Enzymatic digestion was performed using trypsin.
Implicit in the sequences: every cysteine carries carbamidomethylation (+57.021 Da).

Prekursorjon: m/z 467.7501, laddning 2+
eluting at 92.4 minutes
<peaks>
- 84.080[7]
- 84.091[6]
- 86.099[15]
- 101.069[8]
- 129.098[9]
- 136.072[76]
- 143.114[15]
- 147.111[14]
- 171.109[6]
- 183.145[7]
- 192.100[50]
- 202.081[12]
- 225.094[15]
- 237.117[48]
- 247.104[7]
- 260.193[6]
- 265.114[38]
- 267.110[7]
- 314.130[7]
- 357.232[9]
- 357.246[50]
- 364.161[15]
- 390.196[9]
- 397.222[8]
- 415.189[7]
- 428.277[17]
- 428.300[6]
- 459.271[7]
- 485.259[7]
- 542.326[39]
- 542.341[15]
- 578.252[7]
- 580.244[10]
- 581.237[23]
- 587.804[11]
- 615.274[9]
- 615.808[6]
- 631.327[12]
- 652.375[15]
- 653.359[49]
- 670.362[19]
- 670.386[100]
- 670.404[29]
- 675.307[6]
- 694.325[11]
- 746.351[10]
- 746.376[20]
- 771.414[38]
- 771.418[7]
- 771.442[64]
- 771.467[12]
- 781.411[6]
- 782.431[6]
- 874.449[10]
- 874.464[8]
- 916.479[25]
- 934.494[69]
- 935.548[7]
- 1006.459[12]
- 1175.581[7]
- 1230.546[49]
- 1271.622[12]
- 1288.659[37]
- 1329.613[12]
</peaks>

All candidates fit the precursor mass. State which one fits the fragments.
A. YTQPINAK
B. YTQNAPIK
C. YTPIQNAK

Answer B: YTQNAPIK. Series b and y, matched ions: 5 for A, 9 for B and 4 for C.

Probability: 99%
Annotated peaks: immonium K-NH3 = 84.08 | immonium L/I = 86.10 | immonium Q = 101.07 | immonium Y = 136.07 | y1 = 147.11 | a2 = 237.12 | b2-H2O = 247.10 | y2 = 260.19 | b2 = 265.11 | y3 = 357.25 | int TQNA = 415.19 | y4 = 428.28 | y5 = 542.33 | b5 = 578.25 | y6-NH3 = 653.36 | y6 = 670.39 | b6 = 675.31 | y7 = 771.44 | parent = 934.49